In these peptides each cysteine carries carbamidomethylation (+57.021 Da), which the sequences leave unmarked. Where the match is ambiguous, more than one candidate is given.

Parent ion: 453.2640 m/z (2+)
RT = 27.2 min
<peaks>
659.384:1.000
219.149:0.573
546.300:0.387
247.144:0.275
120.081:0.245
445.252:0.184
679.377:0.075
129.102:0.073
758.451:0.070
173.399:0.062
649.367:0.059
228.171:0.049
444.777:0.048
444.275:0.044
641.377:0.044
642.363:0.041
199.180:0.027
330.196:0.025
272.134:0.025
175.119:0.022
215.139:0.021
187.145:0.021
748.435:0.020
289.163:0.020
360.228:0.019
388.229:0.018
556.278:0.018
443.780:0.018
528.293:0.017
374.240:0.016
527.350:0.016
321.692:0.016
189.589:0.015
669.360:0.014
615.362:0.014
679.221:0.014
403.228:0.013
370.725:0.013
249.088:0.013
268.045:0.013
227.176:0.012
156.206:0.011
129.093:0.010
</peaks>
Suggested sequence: FVLTGVNR, almost certain
Mods: none | Molecular formula: C41H68N12O11 | Explained intensity: 82% | Bonds covered: 7 of 7 | Protein: Glycosyltransferase RgtA/B/C/D-like domain-containing protein (FEAC_29130, A0A0D8FQC8) | Position in protein: 660-667 | Protein's organism: Ferrimicrobium acidiphilum | Measured neutral mass: 904.513 Da | Order not shown by the fragments: none
Assigned peaks: 120.081: imm. F; 175.119: y1; 187.145: LT-CO internal; 215.139: LT internal; 219.149: a2; 247.144: b2; 272.134: y2-NH3; 289.163: y2; 330.196: y6++; 360.228: b3; 370.725: y7-H2O++; 388.229: y3; 445.252: y4; 528.293: y5-H2O; 546.300: y5; 641.377: y6-H2O; 642.363: y6-NH3; 659.384: y6; 758.451: y7

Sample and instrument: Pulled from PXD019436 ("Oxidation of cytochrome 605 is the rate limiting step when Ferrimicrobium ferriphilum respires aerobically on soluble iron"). Material from Ferrimicrobium acidiphilum DSM 19497 was analysed. Sample details: run type: fraction series; strain: DSM 19497; material: cells; fraction: basic reverse phase fraction 12. Proteolytic enzyme: trypsin. Instrument and fragmentation method: Orbitrap Fusion, HCD.